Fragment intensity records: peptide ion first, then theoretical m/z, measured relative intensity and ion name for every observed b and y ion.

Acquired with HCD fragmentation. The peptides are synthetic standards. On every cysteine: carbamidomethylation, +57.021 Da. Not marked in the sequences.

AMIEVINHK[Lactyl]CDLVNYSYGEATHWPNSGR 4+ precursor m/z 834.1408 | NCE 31
175.119	16	y1
203.085	59	b2
232.140	2	y2
316.169	37	b3
319.172	6	y3
358.677	1	y6(2+)
427.207	21	y7(2+)
433.215	5	y4
445.212	18	b4
477.731	3	y8(2+)
487.888	1	y13(3+)
513.249	20	y9(2+)
530.268	100	y5
542.243	1	y14(3+)
544.280	8	b5
577.771	4	y10(2+)
606.281	10	y11(2+)
687.813	5	y12(2+)
716.347	36	y6
731.329	32	y13(2+)
771.407	2	b7
812.861	35	y14(2+)
853.406	18	y7
869.882	35	y15(2+)
873.405	6	b22(3+)
919.416	15	y16(2+)
930.761	4	y23(3+)
935.432	4	b23(3+)
954.454	9	y8
967.783	3	b24(3+)
975.958	2	y17(2+)
1025.491	15	y9
1033.472	7	y18(2+)
1044.493	15	y26(3+)
1062.000	7	b17(2+)
1108.582	3	b9
1154.534	2	y10
1211.555	8	y11
1241.075	8	b21(2+)
1282.075	1	y21(2+)
1374.619	5	y12
1461.651	6	y13
1738.757	3	y15
1837.825	1	y16

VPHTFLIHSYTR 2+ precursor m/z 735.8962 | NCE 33
175.119	56	y1
197.128	18	b2
334.187	19	b3
435.235	7	b4
526.262	18	y4
569.306	5	y9(2+)
637.836	46	y10(2+)
663.321	44	y5
686.362	33	y11(2+)
776.405	47	y6
889.489	40	y7
1036.557	84	y8
1137.605	100	y9
1274.664	52	y10

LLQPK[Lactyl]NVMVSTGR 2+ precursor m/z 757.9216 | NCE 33
175.119	4	y1
227.175	12	b2
232.140	3	y2
333.188	2	y3
355.234	5	b3
420.220	11	y4
519.289	6	y5
580.808	26	y10(2+)
650.329	15	y6
749.397	8	y7
863.440	18	y8
1063.556	9	y9
1160.609	100	y10
1288.668	7	y11

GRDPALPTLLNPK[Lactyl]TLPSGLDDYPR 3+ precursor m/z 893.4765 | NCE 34
175.119	36	y1
272.172	6	y2
329.157	6	b3
435.235	21	y3
461.261	7	b9(2+)
550.262	17	y4
610.331	26	b6
665.289	5	y5
765.894	5	y13(2+)
778.373	5	y6
808.431	9	b8
835.394	5	y7
921.515	21	b9
922.427	10	y8
922.517	10	b17(2+)
1019.479	100	y9
1034.599	12	b10
1132.563	16	y10
1148.642	45	b11
1233.611	30	y11
1530.780	25	y13

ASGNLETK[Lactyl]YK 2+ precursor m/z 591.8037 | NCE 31
147.113	26	y1
159.076	47	b2
216.098	3	b3
310.176	34	y2
330.141	19	b4
370.695	1	y5(2+)
427.237	4	y6(2+)
443.225	11	b5
510.292	25	y3
512.769	2	y8(2+)
518.751	1	b9(2+)
572.267	2	b6
611.340	78	y4
740.383	100	y5
853.467	48	y6
873.431	1	b8
967.509	13	y7
1024.531	40	y8
1036.495	1	b9
1111.563	3	y9

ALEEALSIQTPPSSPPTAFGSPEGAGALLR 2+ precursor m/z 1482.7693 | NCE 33
175.119	15	y1
185.128	15	b2
288.203	7	y2
314.171	17	b3
443.214	23	b4
514.251	45	b5
529.346	13	y5
627.335	17	b6
657.404	25	y7
714.367	19	b7
770.910	21	y16(2+)
883.500	38	y9
954.994	71	y20(2+)
955.509	38	b9
970.532	7	y10
1027.553	26	y11
1056.557	10	b10
1174.621	26	y12
1443.759	14	y15
1540.812	76	y16
1627.844	13	y17
1811.929	8	y19
1908.981	100	y20

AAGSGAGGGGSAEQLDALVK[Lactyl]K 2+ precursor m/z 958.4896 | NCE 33
147.113	20	y1
347.229	100	y2
446.297	52	y3
559.381	33	y4
630.419	41	y5
722.886	2	y14(2+)
745.445	39	y6
751.396	5	y15(2+)
858.529	27	y7
930.391	3	b13
986.588	26	y8
1115.631	36	y9
1186.668	33	y10
1273.700	17	y11
1330.721	20	y12
1387.743	27	y13
1444.764	26	y14
1501.786	51	y15
1572.823	6	y16

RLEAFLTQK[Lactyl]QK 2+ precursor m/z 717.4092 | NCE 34
147.113	57	y1
275.171	34	y2
399.235	21	b3
470.272	12	b4
475.287	50	y3
580.327	19	b9(2+)
603.346	8	y4
617.341	38	b5
704.394	16	y5
730.425	47	b6
817.478	7	y6
831.472	39	b7
959.531	100	b8
1035.583	6	y8
1159.647	56	b9
1287.706	27	b10

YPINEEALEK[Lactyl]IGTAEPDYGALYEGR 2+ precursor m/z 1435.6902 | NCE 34
175.119	11	y1
232.140	21	y2
261.123	18	b2
361.183	10	y3
374.207	6	b3
488.250	10	b4
524.246	13	y4
617.293	16	b5
637.330	11	y5
708.367	6	y6
746.336	14	b6
765.389	17	y7
817.373	16	b7
914.454	6	b16(2+)
928.452	82	y8
930.457	9	b8
1043.479	6	y9
1059.499	14	b9
1140.532	99	y10
1259.615	8	b10
1269.575	25	y11
1340.612	27	y12
1372.699	5	b11
1441.659	16	y13
1498.681	100	y14
1611.765	40	y15
1811.881	23	y16
1940.924	10	y17

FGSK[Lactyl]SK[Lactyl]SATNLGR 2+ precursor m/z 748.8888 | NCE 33
175.119	60	y1
205.097	24	b2
232.140	35	y2
292.129	10	b3
345.224	11	y3
459.267	24	y4
560.315	36	y5
631.352	43	y6
718.384	100	y7
918.500	50	y8
1005.532	76	y9
1205.648	9	y10

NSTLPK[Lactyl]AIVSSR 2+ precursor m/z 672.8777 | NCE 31
175.119	28	y1
202.082	25	b2
262.151	6	y2
303.130	9	b3
357.195	6	b6(2+)
416.214	4	b4
448.251	7	y4
449.256	1	b8(2+)
465.274	48	y8(2+)
513.267	2	b5
521.816	5	y9(2+)
561.336	4	y5
632.373	10	y6
832.489	4	y7
929.541	100	y8
1042.625	13	y9
1143.673	6	y10
1230.705	1	y11